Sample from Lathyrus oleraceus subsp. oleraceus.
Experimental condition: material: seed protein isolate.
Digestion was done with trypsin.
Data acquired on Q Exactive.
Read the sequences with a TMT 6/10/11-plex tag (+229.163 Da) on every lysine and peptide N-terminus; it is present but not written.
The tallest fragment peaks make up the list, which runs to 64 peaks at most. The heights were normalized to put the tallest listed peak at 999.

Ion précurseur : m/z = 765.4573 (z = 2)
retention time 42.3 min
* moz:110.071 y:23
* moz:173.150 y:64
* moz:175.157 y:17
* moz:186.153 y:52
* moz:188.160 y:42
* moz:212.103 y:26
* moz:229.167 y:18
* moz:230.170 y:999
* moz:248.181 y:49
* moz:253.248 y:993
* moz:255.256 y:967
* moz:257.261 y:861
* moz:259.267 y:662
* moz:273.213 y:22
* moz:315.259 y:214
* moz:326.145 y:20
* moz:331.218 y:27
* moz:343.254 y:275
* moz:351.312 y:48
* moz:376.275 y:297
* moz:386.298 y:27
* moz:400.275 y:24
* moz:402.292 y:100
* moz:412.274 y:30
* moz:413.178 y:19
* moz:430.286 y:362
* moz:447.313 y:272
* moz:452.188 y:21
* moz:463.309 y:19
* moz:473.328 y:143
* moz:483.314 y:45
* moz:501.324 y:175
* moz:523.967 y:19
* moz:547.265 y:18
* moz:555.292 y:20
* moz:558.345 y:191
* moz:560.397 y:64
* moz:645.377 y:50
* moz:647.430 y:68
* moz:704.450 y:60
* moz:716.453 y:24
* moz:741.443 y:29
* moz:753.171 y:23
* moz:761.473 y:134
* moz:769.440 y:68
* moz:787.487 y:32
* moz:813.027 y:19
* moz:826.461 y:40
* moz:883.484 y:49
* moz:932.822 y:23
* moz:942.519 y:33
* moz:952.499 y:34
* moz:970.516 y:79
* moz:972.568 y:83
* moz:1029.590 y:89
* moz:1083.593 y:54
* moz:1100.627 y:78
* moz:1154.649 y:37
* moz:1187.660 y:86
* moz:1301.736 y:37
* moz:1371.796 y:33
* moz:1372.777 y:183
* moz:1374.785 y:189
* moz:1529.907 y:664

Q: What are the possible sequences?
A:
* LSAGPNGGSIAK - 99%

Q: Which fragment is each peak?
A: [(230.170, "cleaved tag"), (315.259, "a1"), (326.145, "int GPNG"), (343.254, "b1"), (376.275, "y1"), (402.292, "a2"), (412.274, "b2-H2O"), (413.178, "int PNGGS"), (430.286, "b2"), (447.313, "y2"), (473.328, "a3"), (483.314, "b3-H2O"), (501.324, "b3"), (558.345, "b4"), (560.397, "y3"), (647.430, "y4"), (704.450, "y5"), (741.443, "a6"), (761.473, "y6"), (769.440, "b6"), (826.461, "b7"), (883.484, "b8"), (942.519, "a9"), (952.499, "b9-H2O"), (970.516, "b9"), (972.568, "y8"), (1029.590, "y9"), (1083.593, "b10"), (1100.627, "y10"), (1187.660, "y11"), (1529.907, "parent")]

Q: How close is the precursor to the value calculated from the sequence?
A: Error in ppm: +1.4 (calculated m/z 765.4562).

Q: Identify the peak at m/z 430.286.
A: At m/z 430.286: b2, corresponding to the first 2 residues (LS), charge 1+.